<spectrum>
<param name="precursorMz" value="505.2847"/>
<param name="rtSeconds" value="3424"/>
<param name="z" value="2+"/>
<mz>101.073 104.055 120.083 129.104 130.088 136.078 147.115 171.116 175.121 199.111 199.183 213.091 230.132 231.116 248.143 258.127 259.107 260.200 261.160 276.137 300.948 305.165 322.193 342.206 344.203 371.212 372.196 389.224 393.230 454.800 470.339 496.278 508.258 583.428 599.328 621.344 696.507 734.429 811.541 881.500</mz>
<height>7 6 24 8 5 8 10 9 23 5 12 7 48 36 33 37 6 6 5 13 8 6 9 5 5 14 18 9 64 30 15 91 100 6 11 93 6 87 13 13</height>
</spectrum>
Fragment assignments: [(175.121, "y1 +R"), (322.193, "y2 +F"), (393.230, "y3 +A"), (508.258, "y4 +D"), (621.344, "y5 +L"), (734.429, "y6 +L"), (881.500, "y7 +F"), (276.137, "b2 +QF"), (389.224, "b3 +L"), (305.165, "y2-17"), (258.127, "b2-18"), (371.212, "b3-18"), (372.196, "b3-17"), (599.328, "b5-18"), (101.073, "a1"), (248.143, "a2"), (496.278, "precursor-18^2"), (342.206, "int LLD"), (120.083, "F immonium")]
Interpretation: QFLLDAFR
P(correct): 99%
Mods: none
Monoisotopic mass: 1008.5393 Da
Precursor mass error: +15.4 ppm
Measured neutral mass: 1008.555 Da
Residues whose order the peaks leave open: none

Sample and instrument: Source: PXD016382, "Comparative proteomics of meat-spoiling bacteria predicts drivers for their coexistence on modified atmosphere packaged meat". Experimental condition: material: bacterial cells; medium: meat simulation medium; time: exponential growth phase. The peptides come from proteins digested with trypsin. Instrument: Q Exactive HF-X; fragmentation: HCD.